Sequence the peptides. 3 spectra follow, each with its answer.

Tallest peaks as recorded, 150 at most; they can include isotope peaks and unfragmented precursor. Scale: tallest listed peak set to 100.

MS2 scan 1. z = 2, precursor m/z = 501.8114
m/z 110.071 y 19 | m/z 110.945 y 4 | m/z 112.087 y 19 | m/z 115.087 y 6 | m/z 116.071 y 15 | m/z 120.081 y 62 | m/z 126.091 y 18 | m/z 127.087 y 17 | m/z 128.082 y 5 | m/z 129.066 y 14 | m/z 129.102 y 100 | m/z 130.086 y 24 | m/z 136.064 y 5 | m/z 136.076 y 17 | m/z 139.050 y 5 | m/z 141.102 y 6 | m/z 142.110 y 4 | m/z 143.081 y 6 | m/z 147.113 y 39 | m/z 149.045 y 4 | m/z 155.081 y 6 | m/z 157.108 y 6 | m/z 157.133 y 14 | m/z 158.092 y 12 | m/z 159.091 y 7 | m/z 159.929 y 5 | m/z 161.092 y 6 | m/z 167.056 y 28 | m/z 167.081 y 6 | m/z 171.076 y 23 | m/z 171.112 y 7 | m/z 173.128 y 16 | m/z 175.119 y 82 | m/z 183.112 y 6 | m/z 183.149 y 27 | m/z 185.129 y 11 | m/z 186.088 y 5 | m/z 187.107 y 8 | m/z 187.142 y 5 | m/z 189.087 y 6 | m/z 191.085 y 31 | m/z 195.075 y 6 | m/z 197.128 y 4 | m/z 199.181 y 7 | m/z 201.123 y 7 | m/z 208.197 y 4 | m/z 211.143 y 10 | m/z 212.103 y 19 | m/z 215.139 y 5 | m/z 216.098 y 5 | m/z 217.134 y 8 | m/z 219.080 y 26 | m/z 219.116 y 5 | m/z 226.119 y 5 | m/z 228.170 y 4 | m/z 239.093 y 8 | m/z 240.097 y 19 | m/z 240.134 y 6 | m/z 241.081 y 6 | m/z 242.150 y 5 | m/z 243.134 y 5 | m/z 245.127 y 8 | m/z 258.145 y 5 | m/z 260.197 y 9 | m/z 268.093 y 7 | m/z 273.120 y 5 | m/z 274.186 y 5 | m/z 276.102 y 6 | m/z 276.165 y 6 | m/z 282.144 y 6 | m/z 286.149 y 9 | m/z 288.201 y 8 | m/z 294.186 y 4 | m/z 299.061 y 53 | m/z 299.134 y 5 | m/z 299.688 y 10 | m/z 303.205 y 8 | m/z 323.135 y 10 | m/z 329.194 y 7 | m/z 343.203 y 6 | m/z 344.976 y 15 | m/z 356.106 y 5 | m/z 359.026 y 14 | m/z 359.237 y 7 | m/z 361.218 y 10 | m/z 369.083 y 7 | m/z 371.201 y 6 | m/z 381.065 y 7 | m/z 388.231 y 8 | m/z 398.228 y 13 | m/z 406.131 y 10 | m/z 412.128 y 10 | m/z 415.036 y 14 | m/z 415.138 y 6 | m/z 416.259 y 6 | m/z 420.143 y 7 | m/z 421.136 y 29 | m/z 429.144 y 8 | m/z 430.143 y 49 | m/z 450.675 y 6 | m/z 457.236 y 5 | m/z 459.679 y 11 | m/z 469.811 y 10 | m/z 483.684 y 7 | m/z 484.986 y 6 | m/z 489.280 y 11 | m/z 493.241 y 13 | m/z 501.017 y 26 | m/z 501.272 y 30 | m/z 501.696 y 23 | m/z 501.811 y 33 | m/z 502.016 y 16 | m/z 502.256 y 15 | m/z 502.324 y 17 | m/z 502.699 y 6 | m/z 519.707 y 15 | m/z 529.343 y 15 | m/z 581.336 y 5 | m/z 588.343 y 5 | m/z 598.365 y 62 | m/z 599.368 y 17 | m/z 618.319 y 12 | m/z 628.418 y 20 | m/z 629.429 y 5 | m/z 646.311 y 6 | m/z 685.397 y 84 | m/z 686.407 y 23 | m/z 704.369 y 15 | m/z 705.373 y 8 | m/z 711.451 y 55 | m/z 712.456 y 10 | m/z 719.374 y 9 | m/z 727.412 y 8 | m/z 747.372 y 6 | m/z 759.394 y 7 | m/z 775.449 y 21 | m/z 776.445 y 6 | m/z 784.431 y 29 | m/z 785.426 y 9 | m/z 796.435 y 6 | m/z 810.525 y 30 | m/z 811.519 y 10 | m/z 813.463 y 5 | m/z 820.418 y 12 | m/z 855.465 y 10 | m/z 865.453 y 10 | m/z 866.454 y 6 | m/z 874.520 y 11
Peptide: KVM[Oxidation]VLIQR
Match confidence: 0.90
Mods: oxidation on M3
Calculated mass: 1001.6056 Da
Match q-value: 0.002
Observed mass: 1001.608 Da
Residues the ladder does not order: I6-Q7
What each peak is: 175.119 y1, 711.451 y6-CH4SO, 501.811 precursor^2, 810.525 y7-CH4SO, 775.449 y6, 628.418 y5, 112.087 imm. R-NH3, 529.343 y4, 158.092 y1-NH3, 874.520 y7, 712.456 y6-CH4SO isotope, 469.811 precursor-CH4SO^2, 211.143 b2-NH3, 286.149 y2-NH3, 388.231 y6^2, 157.108 y1-H2O, 416.259 y3, 228.170 b2, 294.186 b5^2

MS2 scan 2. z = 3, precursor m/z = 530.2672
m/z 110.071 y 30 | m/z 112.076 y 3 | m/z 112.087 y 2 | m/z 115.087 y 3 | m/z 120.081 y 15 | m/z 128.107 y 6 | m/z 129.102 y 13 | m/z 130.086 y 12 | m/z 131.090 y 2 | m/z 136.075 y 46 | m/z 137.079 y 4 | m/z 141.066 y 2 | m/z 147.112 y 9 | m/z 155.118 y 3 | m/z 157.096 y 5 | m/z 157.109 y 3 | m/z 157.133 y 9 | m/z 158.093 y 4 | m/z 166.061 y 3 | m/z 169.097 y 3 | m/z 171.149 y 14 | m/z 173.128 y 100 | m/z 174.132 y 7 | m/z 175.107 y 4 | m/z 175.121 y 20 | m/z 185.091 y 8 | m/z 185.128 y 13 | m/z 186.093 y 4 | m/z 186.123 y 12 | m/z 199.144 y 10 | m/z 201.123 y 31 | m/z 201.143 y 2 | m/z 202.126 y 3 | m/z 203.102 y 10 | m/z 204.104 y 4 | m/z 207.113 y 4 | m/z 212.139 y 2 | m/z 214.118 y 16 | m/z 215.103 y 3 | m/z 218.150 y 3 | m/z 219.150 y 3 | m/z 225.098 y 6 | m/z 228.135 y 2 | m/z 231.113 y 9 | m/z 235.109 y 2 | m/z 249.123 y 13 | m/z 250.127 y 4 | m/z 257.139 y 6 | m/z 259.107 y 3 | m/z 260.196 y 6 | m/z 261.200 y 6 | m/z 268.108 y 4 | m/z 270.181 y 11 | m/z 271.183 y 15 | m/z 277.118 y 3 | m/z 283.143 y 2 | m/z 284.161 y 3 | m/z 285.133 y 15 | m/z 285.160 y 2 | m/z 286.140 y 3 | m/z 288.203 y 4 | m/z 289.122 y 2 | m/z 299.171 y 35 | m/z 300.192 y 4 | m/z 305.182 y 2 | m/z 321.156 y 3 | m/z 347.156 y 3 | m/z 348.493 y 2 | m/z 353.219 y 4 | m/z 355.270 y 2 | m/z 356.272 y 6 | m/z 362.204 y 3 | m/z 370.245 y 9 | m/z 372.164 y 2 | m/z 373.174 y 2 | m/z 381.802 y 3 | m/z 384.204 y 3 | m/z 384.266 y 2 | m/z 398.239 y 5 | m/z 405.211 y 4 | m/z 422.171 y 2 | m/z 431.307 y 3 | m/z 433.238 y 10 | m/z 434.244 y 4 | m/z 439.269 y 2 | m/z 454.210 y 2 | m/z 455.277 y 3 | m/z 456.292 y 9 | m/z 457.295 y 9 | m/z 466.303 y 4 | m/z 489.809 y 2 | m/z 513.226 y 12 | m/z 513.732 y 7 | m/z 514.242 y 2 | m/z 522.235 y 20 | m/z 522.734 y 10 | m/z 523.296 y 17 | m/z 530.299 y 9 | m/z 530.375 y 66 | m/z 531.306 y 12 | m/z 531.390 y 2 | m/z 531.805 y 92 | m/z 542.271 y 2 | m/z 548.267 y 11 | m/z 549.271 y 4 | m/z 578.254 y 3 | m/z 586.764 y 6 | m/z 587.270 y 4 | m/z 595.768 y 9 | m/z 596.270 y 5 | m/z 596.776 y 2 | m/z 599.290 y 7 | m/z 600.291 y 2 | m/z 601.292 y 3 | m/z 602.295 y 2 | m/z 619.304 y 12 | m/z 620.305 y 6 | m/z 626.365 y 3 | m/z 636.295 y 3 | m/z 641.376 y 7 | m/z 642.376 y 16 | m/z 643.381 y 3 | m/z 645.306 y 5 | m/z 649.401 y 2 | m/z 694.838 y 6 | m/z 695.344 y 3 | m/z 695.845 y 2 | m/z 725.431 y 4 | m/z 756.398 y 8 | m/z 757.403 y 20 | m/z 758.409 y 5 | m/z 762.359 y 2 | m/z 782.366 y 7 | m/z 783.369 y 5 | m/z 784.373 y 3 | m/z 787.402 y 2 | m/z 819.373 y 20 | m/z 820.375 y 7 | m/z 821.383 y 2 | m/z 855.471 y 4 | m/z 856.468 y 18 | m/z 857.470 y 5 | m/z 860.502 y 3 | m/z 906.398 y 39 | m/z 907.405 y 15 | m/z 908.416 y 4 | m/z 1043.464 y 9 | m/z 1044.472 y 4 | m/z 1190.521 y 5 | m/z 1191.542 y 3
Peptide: TVVVFHSGYGHTER
Match confidence: 0.99
Mods: none
Calculated mass: 1587.7794 Da
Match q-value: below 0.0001
Observed mass: 1587.780 Da
Residues the ladder does not order: T1-V2, T12-E13
What each peak is: 173.128 a2, 136.075 imm. Y, 906.398 y8, 201.123 b2, 110.071 imm. H, 819.373 y7, 175.121 y1, 522.235 y9^2, 285.133 FH internal, 120.081 imm. F, 907.405 y8 isotope, 171.149 VV-CO internal, 513.226 y9-H2O^2, 199.144 VV internal, 522.734 y9^2 isotope, 1043.464 y9, 595.768 y10^2, 820.375 y7 isotope, 513.732 y9-H2O^2 isotope, 174.132 a2 isotope, 599.290 y5, 694.838 y12^2, 586.764 y10-H2O^2, 225.098 HS internal, 257.139 FH-CO internal, 1190.521 y10, 596.270 y10^2 isotope, 645.306 y11^2, 405.211 y3, 587.270 y10-H2O^2 isotope, 908.416 y8 2nd isotope, 137.079 imm. Y isotope, 1044.472 y9 isotope, 300.192 b3, 158.093 y1-NH3, 384.204 VFH internal, 202.126 b2 isotope, 695.344 y12^2 isotope, 157.109 y1-H2O, 636.295 y11-H2O^2, 762.359 y6, 596.776 y10^2 2nd isotope, 821.383 y7 2nd isotope, 372.164 FHS internal, 600.291 y5 isotope, 695.845 y12^2 2nd isotope, 112.087 imm. R-NH3, 542.271 y4

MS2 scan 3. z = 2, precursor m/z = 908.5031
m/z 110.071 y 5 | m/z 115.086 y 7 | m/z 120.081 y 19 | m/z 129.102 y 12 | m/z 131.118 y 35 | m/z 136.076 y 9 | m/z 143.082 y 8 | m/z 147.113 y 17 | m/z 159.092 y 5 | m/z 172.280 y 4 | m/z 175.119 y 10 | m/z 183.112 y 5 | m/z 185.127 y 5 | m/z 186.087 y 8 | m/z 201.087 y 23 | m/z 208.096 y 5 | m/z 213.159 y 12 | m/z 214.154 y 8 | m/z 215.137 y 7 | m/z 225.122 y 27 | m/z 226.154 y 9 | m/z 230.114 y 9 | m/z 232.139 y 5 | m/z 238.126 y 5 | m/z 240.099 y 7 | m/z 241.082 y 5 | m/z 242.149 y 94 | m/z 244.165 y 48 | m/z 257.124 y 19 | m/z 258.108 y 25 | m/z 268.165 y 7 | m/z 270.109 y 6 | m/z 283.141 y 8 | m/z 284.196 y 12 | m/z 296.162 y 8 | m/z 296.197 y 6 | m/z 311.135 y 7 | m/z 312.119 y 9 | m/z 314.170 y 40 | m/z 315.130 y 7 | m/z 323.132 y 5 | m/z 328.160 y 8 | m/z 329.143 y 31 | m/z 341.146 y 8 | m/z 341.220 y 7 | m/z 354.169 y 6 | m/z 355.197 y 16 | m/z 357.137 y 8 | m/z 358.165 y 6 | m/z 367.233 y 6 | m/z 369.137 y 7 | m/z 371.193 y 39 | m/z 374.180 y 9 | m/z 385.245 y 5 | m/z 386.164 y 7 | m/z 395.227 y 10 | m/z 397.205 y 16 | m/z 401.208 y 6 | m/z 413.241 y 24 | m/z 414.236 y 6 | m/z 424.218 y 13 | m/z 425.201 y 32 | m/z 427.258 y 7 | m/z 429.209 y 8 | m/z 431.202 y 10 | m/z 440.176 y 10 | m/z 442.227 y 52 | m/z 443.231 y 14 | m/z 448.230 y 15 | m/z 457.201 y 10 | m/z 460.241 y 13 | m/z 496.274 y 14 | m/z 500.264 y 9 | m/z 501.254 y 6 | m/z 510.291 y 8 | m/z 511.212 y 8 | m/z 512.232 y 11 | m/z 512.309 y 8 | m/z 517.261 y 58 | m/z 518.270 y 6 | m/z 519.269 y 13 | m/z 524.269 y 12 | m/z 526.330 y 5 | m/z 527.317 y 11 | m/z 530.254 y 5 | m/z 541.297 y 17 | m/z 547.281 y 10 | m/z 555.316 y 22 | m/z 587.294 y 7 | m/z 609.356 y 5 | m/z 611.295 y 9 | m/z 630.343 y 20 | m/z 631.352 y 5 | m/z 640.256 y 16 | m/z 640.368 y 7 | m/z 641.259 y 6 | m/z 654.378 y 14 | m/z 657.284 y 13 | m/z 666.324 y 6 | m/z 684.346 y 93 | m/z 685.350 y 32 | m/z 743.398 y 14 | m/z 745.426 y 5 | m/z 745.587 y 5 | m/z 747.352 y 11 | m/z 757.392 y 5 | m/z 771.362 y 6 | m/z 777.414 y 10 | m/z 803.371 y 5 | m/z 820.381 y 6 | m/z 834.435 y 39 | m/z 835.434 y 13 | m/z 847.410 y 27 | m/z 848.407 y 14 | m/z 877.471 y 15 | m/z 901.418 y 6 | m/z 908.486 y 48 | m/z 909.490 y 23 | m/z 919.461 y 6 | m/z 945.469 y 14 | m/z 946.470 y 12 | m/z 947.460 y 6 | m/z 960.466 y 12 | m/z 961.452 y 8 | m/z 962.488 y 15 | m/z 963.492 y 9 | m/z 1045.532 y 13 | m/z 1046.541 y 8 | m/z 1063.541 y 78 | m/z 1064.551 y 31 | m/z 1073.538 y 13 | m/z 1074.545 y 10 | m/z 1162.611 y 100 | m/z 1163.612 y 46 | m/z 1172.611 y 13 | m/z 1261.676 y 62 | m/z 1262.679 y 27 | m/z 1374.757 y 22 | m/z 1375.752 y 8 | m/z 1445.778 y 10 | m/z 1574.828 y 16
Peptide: LQEALVVTQGFIGSEPK
Match confidence: 0.90
Mods: none
Calculated mass: 1814.9778 Da
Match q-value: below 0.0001
Observed mass: 1814.992 Da
Residues the ladder does not order: L1-Q2, S14-E15
What each peak is: 1162.611 y11, 242.149 b2, 1063.541 y10, 1261.676 y12, 517.261 y5, 442.227 b4, 244.165 y2, 1163.612 y11 isotope, 314.170 EAL internal, 371.193 b3, 834.435 y8, 425.201 b4-NH3, 329.143 QEA internal, 1064.551 y10 isotope, 225.122 b2-NH3, 1262.679 y12 isotope, 258.108 QE internal, 413.241 EALV internal, 201.087 EA internal, 555.316 b5, 1374.757 y13, 630.343 y6, 120.081 imm. F, 147.113 y1, 1574.828 y15, 355.197 y3-H2O, 962.488 y9, 945.469 y9-NH3, 654.378 b6, 443.231 b4 isotope, 424.218 b4-H2O, 1045.532 y10-H2O, 835.434 y8 isotope, 460.241 y4, 946.470 y9-NH3 isotope, 129.102 y1-H2O, 284.196 ALV internal, 213.159 LV internal, 527.317 a5, 1445.778 y14, 777.414 y7, 963.492 y9 isotope, 226.154 y2-H2O, 230.114 TQ internal, 296.162 EAL-H2O internal, 1046.541 y10-H2O isotope, 214.154 a2, 186.087 QG internal, 1375.752 y13 isotope, 240.099 QE-H2O internal, 311.135 QEA-H2O internal, 414.236 a4, 354.169 b3-NH3, 185.127 AL internal, 631.352 y6 isotope

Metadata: Proteolytic enzyme: trypsin. Precursors were fragmented using HCD; instrument: Q Exactive.